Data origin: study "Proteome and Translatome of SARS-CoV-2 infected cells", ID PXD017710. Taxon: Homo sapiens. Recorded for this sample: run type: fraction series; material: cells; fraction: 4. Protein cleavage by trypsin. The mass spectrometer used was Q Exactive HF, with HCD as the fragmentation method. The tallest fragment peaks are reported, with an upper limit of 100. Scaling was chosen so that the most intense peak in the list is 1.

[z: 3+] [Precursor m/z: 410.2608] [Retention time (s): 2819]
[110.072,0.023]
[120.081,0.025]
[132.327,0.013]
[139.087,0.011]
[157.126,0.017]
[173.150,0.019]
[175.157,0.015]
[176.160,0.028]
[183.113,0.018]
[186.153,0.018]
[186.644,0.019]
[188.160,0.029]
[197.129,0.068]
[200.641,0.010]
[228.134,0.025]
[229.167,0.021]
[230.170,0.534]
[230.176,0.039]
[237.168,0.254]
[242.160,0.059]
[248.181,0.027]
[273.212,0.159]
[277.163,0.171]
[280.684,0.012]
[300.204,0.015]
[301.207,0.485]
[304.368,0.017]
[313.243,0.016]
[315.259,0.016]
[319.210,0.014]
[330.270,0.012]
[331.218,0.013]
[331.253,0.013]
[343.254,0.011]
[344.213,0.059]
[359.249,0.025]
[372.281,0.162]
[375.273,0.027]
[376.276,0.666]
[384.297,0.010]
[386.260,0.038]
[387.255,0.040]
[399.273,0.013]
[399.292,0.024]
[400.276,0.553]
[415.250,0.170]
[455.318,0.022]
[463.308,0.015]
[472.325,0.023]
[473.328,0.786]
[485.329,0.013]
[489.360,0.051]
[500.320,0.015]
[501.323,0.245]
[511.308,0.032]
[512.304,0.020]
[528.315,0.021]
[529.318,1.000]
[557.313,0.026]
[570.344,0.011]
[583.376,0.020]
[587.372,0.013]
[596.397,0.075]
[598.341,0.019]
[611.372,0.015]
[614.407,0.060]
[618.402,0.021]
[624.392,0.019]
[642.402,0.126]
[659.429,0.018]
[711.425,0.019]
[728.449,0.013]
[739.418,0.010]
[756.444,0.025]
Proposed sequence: [TMT6plex]-AVELNPK[TMT6plex] (confident, 99%)
Modifications: a TMT 6/10/11-plex tag on the N-terminus and a TMT 6/10/11-plex tag on K7 | Elemental formula: C50[13C]8H99N11[15N]2O15 | Backbone bonds with an ion: 6 of 6 | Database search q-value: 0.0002 | Taxon: Homo sapiens
Ions assigned: {"376.276": "y1+", "473.328": "y2+", "237.168": "y2++", "587.372": "y3+", "415.250": "y5++", "301.207": "b1+", "400.276": "b2+", "529.318": "b3+", "642.402": "b4+", "756.444": "b5+", "359.249": "y1-NH3+", "455.318": "y2-H2O+", "570.344": "y3-NH3+", "511.308": "b3-H2O+", "624.392": "b4-H2O+", "739.418": "b5-NH3+", "273.212": "a1+", "372.281": "a2+", "501.323": "a3+", "614.407": "a4+", "728.449": "a5+", "228.134": "internal LN", "230.170": "whole tag"}